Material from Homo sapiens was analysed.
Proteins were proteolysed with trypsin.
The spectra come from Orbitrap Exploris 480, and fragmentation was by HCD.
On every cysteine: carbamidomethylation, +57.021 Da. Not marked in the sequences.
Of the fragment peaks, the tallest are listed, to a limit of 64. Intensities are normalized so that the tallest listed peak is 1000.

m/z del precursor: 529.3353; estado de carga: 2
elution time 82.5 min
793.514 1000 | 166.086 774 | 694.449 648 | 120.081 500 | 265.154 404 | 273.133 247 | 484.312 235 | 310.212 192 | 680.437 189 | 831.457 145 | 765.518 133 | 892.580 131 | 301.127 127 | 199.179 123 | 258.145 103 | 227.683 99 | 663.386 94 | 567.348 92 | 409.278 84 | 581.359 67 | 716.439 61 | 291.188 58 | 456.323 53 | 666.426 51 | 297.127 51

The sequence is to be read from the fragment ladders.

The precursor's neutral mass is 1056.656 Da, given m/z 529.3353 and charge 2+.

b ions in order from the N-terminus, measured from a proton (1.007):
b2 258.145: +257.138 = a gap consistent with E + K, or R + T
b4 484.312: +226.167 = a gap consistent with L/I + L/I
b5 581.359: +97.047 = P
b6 694.449: +113.090 = L/I
b7 793.514: +99.065 = V
b8 892.580: +99.066 = V
Step from the last b ion to MH+ less water: 147.07 = F

Sequence with mass gaps: [gap 257.138][gap 226.167]PLVVF. Any L could be I.

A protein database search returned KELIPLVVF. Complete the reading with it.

257.138 = KE (calculated 257.138)
226.167 = LI (calculated 226.168)
The peptide's calculated mass is 1056.658 Da.

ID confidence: firm, 99%
Matched peaks:
ion	m/z
immonium F	120.08
y1	166.09
b2	258.15
y2	265.15
b5^2	291.19
internal PLV	310.21
internal PLVV	409.28
b4	484.31
b5	581.36
b6	694.45
a7	765.52
b7	793.51
b8	892.58